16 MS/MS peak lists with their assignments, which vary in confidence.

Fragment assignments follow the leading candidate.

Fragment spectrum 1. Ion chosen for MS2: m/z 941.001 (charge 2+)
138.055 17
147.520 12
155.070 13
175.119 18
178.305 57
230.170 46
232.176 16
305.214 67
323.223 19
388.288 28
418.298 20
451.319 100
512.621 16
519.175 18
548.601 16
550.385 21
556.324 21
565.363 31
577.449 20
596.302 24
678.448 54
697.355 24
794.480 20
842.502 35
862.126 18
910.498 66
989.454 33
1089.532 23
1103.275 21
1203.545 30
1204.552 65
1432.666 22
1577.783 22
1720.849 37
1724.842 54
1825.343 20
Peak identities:
451.32 y1
565.36 y2
678.45 y3
596.30 b2
697.36 b3
989.45 b5
1203.55 b7
305.21 whole tag
Best candidate: [+304.2071]-M[+31.9898]QTYEVDLNK[+304.2071] [strong, 90%]
Bond coverage: 6 of 9
Measured neutral mass: 1879.987 Da
Order taken from the database: M1-Q2, Y4-E5, V6-D7

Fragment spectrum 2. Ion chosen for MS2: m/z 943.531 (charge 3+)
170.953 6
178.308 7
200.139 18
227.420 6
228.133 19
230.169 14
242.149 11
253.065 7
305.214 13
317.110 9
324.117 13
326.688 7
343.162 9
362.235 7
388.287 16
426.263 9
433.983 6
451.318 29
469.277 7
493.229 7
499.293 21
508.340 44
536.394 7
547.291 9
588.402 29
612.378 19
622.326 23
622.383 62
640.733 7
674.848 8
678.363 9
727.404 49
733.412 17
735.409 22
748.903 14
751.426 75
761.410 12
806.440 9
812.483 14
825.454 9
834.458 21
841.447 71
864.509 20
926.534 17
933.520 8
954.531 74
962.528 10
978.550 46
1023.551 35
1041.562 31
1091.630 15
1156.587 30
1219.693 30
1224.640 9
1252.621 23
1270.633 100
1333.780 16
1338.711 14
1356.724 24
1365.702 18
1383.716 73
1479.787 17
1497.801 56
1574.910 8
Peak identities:
451.32 y1
508.34 y2
622.38 y3
751.43 y4
864.51 y5
978.55 y6
1091.63 y7
1219.69 y9
362.24 b1
499.29 b2
612.38 b3
727.40 b4
841.45 b5
954.53 b6
1041.56 b7
1156.59 b8
1270.63 b9
1383.72 b10
748.90 b11 2+
733.41 y4-H2O
1023.55 b7-H2O
1252.62 b9-H2O
1365.70 b10-H2O
926.53 a6
200.14 int NI-CO
228.13 int NI
242.15 int IGA
317.11 int SN[+0.9840]N
343.16 int LDN
305.21 whole tag
Best candidate: [+304.2071]-GHLDNISN[+0.9840]NLLIGAINIENGK[+304.2071] [moderate, 80%]; else [+304.2071]-GHLDNISNN[+0.9840]LLIGAINIENGK[+304.2071] [very weak, 15%]
Measured neutral mass: 2827.571 Da

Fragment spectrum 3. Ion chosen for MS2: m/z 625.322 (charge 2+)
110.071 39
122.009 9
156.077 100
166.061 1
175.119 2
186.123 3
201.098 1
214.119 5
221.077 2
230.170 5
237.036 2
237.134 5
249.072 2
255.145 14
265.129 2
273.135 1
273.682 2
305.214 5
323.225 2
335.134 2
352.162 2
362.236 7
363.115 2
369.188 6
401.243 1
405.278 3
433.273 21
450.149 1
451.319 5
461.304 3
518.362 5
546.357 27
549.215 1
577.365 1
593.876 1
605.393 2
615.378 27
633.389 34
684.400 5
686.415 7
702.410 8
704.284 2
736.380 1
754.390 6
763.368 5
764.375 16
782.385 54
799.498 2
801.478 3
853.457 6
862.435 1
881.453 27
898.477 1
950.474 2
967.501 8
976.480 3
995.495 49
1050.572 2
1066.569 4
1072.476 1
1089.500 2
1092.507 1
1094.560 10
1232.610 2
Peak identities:
156.08 y1
255.15 y2
369.19 y3
704.28 y6
362.24 b1
433.27 b2
546.36 b3
633.39 b4
782.39 b5
881.45 b6
995.50 b7
1094.56 b8
237.13 y2-H2O
352.16 y3-NH3
615.38 b4-H2O
764.38 b5-H2O
405.28 a2
518.36 a3
605.39 a4
754.39 a5
853.46 a6
967.50 a7
1066.57 a8
186.12 int VN-CO
214.12 int VN
221.08 int C[+45.9877]V-CO
237.04 int SC[+45.9877]
249.07 int C[+45.9877]V
363.12 int C[+45.9877]VN
450.15 int SC[+45.9877]VN
110.07 immonium H
305.21 whole tag
Best candidate: [+304.2071]-GAISC[+45.9877]VNVH [strong, 90%]
Measured neutral mass: 1248.629 Da

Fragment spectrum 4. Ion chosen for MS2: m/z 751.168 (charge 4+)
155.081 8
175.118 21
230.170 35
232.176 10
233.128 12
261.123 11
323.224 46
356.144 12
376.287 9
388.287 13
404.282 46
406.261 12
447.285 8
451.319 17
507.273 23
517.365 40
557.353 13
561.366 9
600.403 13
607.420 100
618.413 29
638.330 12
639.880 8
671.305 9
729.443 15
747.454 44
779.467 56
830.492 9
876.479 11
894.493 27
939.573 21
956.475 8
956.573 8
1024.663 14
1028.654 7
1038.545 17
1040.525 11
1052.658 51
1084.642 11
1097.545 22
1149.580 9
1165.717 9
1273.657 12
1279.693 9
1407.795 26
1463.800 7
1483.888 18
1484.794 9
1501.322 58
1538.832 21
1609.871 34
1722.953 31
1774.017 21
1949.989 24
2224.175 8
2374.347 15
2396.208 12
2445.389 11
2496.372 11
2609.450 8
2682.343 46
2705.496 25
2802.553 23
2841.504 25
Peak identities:
175.12 y1
607.42 y2
779.47 y4
894.49 y5
1038.55 y7
1279.69 y9
1463.80 y11
1949.99 y15
507.27 b2
939.57 b3
1052.66 b4
639.88 b6 2+
1407.80 b7
1538.83 b8
1609.87 b9
1722.95 b10
876.48 y5-H2O
1149.58 y8-NH3
1024.66 a4
1501.32 prec 2+
356.14 int PEE
671.31 int PEEMAL
Best candidate: [+304.2071]-SDK[+304.2071]LPEEMALLQGSN[+0.9840]GDK[+304.2071]R [very strong, 99%]
Bond coverage: 13 of 18
Measured neutral mass: 3000.643 Da
Order taken from the database: S1-D2, P5-E6, L11-Q12, G13-S14, G16-D17

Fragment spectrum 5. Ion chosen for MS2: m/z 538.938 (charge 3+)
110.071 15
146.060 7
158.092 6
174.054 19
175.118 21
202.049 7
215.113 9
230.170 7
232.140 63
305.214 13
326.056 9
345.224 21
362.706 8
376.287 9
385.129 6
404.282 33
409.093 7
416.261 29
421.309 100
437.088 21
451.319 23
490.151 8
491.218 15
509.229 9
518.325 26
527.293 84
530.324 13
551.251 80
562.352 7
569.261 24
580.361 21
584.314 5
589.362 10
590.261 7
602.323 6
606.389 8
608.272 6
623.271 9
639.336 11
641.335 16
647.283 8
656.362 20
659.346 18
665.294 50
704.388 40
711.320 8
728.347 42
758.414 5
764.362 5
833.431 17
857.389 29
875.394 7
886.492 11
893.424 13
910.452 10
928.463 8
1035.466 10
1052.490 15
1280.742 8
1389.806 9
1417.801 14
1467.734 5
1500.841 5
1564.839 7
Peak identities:
175.12 y1
232.14 y2
345.22 y3
416.26 y4
602.32 y6
659.35 y7
758.41 y8
404.28 b1
518.33 b2
589.36 b3
728.35 b4
857.39 b5
158.09 y1-NH3
215.11 y2-NH3
527.29 y5-H2O
584.31 y6-H2O
641.34 y7-H2O
711.32 b4-NH3
1052.49 b8-H2O
376.29 a1
305.21 whole tag
Best candidate: [+304.2071]-VNADEVGGEALGR + an aluminium ion in place of three protons (+23.958 Da) (site open) [strong, 90%]
Measured neutral mass: 1613.792 Da

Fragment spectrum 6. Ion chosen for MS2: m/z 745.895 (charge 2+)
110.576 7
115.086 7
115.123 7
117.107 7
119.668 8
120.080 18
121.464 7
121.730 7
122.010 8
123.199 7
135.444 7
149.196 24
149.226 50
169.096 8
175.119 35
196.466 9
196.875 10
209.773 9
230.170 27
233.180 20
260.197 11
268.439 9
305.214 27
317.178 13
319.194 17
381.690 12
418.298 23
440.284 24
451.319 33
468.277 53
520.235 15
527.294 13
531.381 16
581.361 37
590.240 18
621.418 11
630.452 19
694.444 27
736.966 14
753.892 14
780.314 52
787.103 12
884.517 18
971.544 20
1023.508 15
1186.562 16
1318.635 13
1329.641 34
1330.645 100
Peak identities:
175.12 y1
520.24 y4
1023.51 y8
468.28 b1
581.36 b2
694.44 b3
884.52 b4
971.54 b5
590.24 y5-NH3
780.31 y6-NH3
440.28 a1
305.21 whole tag
Best candidate: [+304.2071]-YIIW[+3.9949]SPVC[+45.9877]R [weak, 40%]
Measured neutral mass: 1489.775 Da

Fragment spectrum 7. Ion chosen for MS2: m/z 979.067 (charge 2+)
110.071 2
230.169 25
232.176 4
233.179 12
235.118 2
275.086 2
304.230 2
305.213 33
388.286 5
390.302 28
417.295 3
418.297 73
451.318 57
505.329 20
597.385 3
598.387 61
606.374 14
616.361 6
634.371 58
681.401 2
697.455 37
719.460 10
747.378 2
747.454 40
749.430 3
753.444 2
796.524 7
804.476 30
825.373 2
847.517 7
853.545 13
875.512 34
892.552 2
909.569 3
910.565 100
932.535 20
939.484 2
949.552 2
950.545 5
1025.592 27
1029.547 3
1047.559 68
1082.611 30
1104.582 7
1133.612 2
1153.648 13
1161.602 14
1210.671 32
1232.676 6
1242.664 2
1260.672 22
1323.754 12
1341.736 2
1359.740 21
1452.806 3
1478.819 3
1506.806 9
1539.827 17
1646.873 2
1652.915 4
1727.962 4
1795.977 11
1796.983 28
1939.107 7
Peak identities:
451.32 y1
598.39 y2
697.46 y3
796.52 y4
853.55 y5
910.57 y6
1025.59 y7
1082.61 y8
1153.65 y9
1210.67 y10
1323.75 y11
1452.81 y12
1539.83 y13
418.30 b1
505.33 b2
634.37 b3
747.45 b4
804.48 b5
875.51 b6
932.54 b7
1047.56 b8
1104.58 b9
1161.60 b10
1260.67 b11
1359.74 b12
1506.81 b13
616.36 b3-H2O
1029.55 b8-H2O
1242.66 b11-H2O
1341.74 b12-H2O
390.30 a1
606.37 a3
719.46 a4
847.52 a6
1133.61 a10
1232.68 a11
1478.82 a13
305.21 whole tag
Best candidate: [+304.2071]-ISELGAGN[+0.9840]GGVVFK[+304.2071] [very strong, 99%]
Bond coverage: 13 of 13
Measured neutral mass: 1956.119 Da
Order taken from the database: none

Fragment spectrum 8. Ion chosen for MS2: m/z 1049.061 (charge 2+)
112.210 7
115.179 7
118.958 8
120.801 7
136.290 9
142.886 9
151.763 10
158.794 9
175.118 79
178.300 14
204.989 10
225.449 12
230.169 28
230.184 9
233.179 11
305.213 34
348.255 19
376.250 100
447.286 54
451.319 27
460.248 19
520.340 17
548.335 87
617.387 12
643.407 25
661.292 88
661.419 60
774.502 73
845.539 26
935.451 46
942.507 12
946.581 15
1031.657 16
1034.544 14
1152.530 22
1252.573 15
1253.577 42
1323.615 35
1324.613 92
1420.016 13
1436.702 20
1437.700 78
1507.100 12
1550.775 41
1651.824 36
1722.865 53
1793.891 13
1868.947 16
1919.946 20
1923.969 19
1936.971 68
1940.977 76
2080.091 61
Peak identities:
175.12 y1
460.25 y4
935.45 y8
1252.57 y11
1323.62 y12
1436.70 y13
376.25 b1
447.29 b2
548.34 b3
661.42 b4
774.50 b5
845.54 b6
946.58 b7
661.29 y5-NH3
643.41 b4-H2O
348.26 a1
520.34 a3
305.21 whole tag
Best candidate: [+304.2071]-AATIIATSEGSLW[+31.9898]GLDR [strong, 90%]
Bond coverage: 10 of 16
Measured neutral mass: 2096.107 Da
Order taken from the database: S8-E9, G10-W13, G14-D16

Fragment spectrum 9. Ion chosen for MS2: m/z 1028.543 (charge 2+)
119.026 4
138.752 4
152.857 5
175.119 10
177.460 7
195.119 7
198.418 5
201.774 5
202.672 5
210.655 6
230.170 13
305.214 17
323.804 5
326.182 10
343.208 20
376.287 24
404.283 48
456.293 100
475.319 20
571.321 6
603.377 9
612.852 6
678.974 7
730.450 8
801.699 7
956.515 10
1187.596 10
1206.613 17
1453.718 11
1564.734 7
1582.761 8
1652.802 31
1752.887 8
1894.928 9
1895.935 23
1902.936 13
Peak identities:
175.12 y1
343.21 y3
456.29 y4
571.32 y5
956.52 y9
1206.61 y11
1453.72 y13
1652.80 y15
404.28 b1
475.32 b2
603.38 b3
1187.60 b8
326.18 y3-NH3
1564.73 y14-NH3
376.29 a1
305.21 whole tag
Best candidate: [+304.2071]-VAQGW[+3.9949]SYSAVQDIPAR [strong, 90%]
Bond coverage: 10 of 15
Measured neutral mass: 2055.071 Da
Order taken from the database: G4-W5, S6-Y7, A9-Q11, P14-A15

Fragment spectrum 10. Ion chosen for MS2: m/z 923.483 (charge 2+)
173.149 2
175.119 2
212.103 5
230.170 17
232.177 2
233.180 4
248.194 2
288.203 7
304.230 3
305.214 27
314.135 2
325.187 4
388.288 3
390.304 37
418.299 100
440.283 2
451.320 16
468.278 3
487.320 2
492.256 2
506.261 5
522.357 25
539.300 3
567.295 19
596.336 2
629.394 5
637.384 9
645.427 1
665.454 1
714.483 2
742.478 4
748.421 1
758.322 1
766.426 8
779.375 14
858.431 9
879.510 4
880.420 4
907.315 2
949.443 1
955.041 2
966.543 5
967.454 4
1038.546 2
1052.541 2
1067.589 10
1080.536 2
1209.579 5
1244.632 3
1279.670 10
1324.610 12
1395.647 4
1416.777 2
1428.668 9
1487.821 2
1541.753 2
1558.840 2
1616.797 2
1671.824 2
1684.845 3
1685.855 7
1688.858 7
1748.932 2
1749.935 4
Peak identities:
451.32 y1
522.36 y2
637.38 y3
766.43 y4
879.51 y5
966.54 y6
1067.59 y7
1279.67 y9
1428.67 y10
418.30 b1
567.30 b2
779.38 b4
880.42 b5
967.45 b6
1080.54 b7
1209.58 b8
1324.61 b9
1395.65 b10
748.42 y4-H2O
949.44 b6-H2O
390.30 a1
539.30 a2
1052.54 a7
314.14 int PDT
305.21 whole tag
Best candidate: [+304.2071]-IC[+45.9877]PDTSLEDAK[+304.2071] [strong, 90%]
Measured neutral mass: 1844.951 Da

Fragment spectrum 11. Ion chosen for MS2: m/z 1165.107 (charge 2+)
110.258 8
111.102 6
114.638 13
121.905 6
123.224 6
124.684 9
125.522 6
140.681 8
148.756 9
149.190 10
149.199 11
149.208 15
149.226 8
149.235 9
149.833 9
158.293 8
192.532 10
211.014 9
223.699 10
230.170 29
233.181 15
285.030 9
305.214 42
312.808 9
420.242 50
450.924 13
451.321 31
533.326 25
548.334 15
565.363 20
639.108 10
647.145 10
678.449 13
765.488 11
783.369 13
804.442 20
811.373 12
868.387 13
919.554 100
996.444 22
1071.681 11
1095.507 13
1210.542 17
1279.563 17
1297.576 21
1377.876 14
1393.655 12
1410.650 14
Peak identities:
451.32 y1
565.36 y2
678.45 y3
765.49 y4
919.55 y6
420.24 b1
533.33 b2
811.37 b4
868.39 b5
996.44 b6
1095.51 b7
1210.54 b8
1297.58 b9
1410.65 b10
548.33 y2-NH3
1279.56 b9-H2O
783.37 a4
305.21 whole tag
Best candidate: [+304.2071]-DIC[+45.9877]EGQVN[+0.9840]SLPGSINK[+304.2071] [strong, 90%]
Measured neutral mass: 2328.199 Da

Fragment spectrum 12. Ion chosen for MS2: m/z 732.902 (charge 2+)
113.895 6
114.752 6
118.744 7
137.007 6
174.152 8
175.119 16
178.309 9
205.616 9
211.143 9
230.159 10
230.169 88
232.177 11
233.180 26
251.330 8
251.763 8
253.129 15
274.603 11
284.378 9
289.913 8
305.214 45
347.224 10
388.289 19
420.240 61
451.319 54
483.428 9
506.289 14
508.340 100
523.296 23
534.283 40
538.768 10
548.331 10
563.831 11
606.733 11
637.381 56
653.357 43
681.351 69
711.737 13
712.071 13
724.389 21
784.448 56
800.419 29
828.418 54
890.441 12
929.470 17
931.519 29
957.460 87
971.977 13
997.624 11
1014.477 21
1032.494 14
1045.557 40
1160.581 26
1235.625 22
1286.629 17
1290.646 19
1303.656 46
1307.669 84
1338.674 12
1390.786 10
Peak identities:
451.32 y1
508.34 y2
637.38 y3
784.45 y4
931.52 y5
1045.56 y6
420.24 b1
534.28 b2
681.35 b3
828.42 b4
957.46 b5
1014.48 b6
506.29 a2
653.36 a3
800.42 a4
929.47 a5
724.39 prec-NH3 2+
305.21 whole tag
Best candidate: [+304.2071]-DNFFEGK[+304.2071] [very strong, 99%]
Bond coverage: 6 of 6
Measured neutral mass: 1463.789 Da
Order taken from the database: none

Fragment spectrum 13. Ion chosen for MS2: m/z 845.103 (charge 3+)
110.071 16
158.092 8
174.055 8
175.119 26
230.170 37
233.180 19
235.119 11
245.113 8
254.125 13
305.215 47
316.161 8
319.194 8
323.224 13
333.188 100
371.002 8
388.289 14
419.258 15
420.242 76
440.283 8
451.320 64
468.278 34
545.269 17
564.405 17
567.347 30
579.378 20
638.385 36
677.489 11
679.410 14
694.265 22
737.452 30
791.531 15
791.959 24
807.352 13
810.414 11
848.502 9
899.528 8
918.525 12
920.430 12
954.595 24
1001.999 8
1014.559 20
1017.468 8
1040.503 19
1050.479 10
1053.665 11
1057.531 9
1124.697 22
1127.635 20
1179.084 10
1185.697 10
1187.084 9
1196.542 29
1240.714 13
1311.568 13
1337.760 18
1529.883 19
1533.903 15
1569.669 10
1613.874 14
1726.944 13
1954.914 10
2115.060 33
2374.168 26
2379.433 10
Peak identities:
175.12 y1
333.19 y3
545.27 y5
694.27 y6
807.35 y7
920.43 y8
1196.54 y10
1311.57 y11
1057.53 y15 2+
420.24 b1
1337.76 b6
1613.87 b8
1726.94 b9
158.09 y1-NH3
316.16 y3-NH3
305.22 whole tag
Best candidate: [+304.2071]-N[+0.9840]LK[+304.2071]QEDFELLC[+45.9877]PDGTR [moderate, 80%]; else [+304.2071]-NLK[+304.2071]Q[+0.9840]EDFELLC[+45.9877]PDGTR [very weak, 5%]
Measured neutral mass: 2532.287 Da

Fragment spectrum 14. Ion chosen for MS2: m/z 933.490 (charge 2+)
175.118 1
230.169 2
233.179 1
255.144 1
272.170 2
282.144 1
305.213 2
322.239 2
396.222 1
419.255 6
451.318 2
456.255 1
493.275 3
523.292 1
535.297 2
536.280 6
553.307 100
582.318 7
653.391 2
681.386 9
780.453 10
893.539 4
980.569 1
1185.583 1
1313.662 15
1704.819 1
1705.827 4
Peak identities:
175.12 y1
272.17 y2
456.26 y4
553.31 y5
1185.58 y10
419.26 b1
582.32 b2
681.39 b3
780.45 b4
893.54 b5
980.57 b6
1313.66 b8
255.14 y2-NH3
535.30 y5-H2O
536.28 y5-NH3
653.39 a3
282.14 int PPS
305.21 whole tag
Best candidate: [+304.2071]-NYVVLSW[+31.9898]DPPSPR [strong, 90%]
Bond coverage: 10 of 12
Measured neutral mass: 1864.965 Da
Order taken from the database: W7-D8, P10-S11

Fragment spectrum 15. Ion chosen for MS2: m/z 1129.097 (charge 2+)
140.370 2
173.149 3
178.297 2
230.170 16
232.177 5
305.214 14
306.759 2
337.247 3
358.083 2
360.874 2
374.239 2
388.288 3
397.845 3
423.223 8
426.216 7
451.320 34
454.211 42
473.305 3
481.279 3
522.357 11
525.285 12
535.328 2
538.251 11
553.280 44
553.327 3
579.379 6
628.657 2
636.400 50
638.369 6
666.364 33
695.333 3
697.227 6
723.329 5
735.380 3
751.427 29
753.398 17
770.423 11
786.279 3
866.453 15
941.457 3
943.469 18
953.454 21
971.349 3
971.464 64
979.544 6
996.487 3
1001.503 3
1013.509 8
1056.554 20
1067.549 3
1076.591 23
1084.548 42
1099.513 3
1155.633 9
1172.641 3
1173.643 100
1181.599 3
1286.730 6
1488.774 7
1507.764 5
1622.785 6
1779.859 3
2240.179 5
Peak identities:
451.32 y1
522.36 y2
579.38 y3
636.40 y4
751.43 y5
866.45 y6
979.54 y7
1076.59 y8
1173.64 y9
1286.73 y10
454.21 b1
553.28 b2
666.36 b3
753.40 b4
971.46 b5
1084.55 b6
1181.60 b7
1155.63 y9-H2O
735.38 b4-H2O
953.45 b5-H2O
426.22 a1
525.29 a2
638.37 a3
943.47 a5
1056.55 a6
423.22 int PPLD
538.25 int PPLDD
305.21 whole tag
Best candidate: [+304.2071]-C[+45.9877]VLSW[+31.9898]LPPLDDGGAK[+304.2071] [weak, 40%]
Measured neutral mass: 2256.179 Da

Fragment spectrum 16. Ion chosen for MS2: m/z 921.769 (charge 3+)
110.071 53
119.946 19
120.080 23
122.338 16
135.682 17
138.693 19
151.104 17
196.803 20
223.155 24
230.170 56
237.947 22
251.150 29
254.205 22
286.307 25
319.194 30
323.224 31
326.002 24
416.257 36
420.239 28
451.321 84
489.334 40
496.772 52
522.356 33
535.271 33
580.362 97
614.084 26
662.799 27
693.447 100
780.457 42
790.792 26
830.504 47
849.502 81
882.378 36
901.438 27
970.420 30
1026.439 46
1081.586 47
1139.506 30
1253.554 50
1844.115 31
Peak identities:
451.32 y1
580.36 y2
693.45 y3
830.50 y4
420.24 b1
535.27 b2
882.38 b4
1026.44 b6
1139.51 b7
1253.55 b8
223.16 int LH-CO
251.15 int LH
110.07 immonium H
Best candidate: [+304.2071]-DDW[+31.9898]ESGLNAM[+15.9949]EC[+45.9877]ALHLEK[+304.2071] [weak, 40%]
Measured neutral mass: 2762.285 Da

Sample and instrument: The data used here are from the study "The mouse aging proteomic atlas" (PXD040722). Organism(s): Mus musculus. The protease used was trypsin. The mass spectrometer was Orbitrap Fusion Lumos.